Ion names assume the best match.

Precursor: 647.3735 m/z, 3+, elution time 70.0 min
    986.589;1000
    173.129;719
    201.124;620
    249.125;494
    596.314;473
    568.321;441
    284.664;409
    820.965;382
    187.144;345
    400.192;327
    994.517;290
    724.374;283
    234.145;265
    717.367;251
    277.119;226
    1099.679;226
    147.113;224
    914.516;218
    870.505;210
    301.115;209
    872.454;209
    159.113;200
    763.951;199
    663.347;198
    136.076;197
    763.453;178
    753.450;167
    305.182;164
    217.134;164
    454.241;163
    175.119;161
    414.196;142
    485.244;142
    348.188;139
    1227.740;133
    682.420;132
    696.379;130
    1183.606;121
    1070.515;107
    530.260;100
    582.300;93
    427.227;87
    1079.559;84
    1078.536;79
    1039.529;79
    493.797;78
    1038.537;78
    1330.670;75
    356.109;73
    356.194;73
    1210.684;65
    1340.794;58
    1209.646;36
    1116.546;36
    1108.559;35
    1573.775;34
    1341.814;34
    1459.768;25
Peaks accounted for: y1+ 147.113; a2+ 173.129; b2+ 201.124; y2+ 234.145; internal DAN 301.115; y3+ 305.182; internal NLQ 356.194; internal DANL 414.196; internal ANLQ 427.227; y9++ 493.797; y14++ 763.453; y14++ isotope 763.951; y15++ 820.965; y16++ 870.505; y9+ 986.589; y10+ 1099.679; y11+ 1227.740
Suggested sequence: LSVDANLQIPKELTLASK
Confidence in the match: very strong
Formula: C86H150N22O28
Mass error: -0.2 ppm
Taxon: Mus musculus
Order taken from the database: L1-S2, A5-L7, P10-L15

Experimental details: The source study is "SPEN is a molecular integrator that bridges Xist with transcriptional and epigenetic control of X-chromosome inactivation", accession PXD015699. Material from Mus musculus was analysed. Experimental condition: material: nuclear extract; extract: GFP-trap immunoprecipitate. The peptides come from proteins digested with trypsin. MS/MS on Q Exactive HF-X, fragmentation by HCD.